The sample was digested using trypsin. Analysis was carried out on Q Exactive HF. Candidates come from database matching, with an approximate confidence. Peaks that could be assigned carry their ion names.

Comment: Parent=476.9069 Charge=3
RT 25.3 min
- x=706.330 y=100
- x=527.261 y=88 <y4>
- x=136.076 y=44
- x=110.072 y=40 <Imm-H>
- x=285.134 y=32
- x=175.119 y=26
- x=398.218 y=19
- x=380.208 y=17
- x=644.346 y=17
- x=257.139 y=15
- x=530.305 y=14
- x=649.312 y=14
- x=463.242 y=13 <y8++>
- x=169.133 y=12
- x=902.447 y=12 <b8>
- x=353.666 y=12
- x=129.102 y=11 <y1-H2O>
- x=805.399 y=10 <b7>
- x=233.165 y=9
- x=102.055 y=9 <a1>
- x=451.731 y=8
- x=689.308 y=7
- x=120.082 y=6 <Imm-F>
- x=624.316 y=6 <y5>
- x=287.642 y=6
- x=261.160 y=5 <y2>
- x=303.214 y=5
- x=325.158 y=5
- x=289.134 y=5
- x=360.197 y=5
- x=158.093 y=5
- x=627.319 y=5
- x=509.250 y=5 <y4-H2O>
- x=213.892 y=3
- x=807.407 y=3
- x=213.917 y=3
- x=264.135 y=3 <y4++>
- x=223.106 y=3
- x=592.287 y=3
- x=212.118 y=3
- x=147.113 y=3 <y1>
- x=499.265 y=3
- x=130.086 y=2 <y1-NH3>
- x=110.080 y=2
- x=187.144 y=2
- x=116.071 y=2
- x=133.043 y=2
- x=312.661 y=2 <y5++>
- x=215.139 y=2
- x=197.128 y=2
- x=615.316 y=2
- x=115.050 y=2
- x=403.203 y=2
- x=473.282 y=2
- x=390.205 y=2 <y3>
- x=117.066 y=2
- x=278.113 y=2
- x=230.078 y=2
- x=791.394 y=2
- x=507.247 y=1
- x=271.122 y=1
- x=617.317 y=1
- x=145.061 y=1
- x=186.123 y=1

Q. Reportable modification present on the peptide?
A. No, there is none to report.

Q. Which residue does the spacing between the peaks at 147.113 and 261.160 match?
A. The residue mass of asparagine (N) is 114.043, which matches the gap of 114.047.

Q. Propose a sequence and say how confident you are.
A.
1) EQFVLTSPHENK	fairly confident, 85%

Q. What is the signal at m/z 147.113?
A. m/z 147.113 is labelled y1, which refers to the last residue (K), charge 1+.

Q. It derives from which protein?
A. serine--tRNA ligase (DPMN_004336, A0A9D4MSH3), residues 325 to 336.

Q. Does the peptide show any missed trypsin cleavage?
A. No, none.

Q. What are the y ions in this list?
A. y1, y2, y3, y4, y5 and y8.